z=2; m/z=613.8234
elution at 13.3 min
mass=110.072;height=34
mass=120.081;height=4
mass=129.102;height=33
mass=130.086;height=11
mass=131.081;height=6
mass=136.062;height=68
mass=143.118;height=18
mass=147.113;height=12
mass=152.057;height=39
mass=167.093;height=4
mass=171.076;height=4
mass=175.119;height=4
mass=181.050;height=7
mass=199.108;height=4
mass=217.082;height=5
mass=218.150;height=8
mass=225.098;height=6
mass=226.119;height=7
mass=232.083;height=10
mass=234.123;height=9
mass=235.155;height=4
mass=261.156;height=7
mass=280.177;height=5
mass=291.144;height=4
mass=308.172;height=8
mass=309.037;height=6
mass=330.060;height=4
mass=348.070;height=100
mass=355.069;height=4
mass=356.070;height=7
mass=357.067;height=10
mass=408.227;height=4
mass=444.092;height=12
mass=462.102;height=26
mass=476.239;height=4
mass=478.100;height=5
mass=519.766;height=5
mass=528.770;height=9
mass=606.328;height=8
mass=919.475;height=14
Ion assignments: H immonium (110.072); y1-18 (129.102); y1-17 (130.086); a1 (143.118); y1 (147.113); y2 (218.150); a2 (280.177); b2 (308.172); y4 (476.239); y9-18^2+ (519.766); y9^2+ (528.770); y8 (919.475)
Possible sequences: {"(+57.02)-LHSIKDEEAK": "highly likely, 85%"}
Modifications: carbamidomethylation on the N-terminus
Theoretical neutral mass: 1225.6303 Da
Error: +1.6 ppm
Share of listed intensity explained: 30%
Bonds covered: 5 of 9
Order not shown by the fragments: S3-D6

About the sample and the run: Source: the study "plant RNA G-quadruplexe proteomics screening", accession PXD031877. The sample analysed here came from Arabidopsis thaliana. Proteomics screen to find RNA G-quadruplex (rG4) binding proteins in Arabidopsis thaliana. Biotinylated rG4 bait or single-stranded RNA (for comparison) was used to pull down proteins from seedling lysate, with two biological repeats per bait. Biotin-RNA bound to streptavidin beads, pull-down from 7-day-old seedling lysate, elution by boiling in SDS loading buffer, SDS-PAGE, LC-MS/MS (Q Exactive HF-X), spectral counting. Conditions of this sample: material: 7-day-old seedling lysate. Proteins were subjected to digestion with trypsin. The spectra were recorded on Q Exactive HF-X.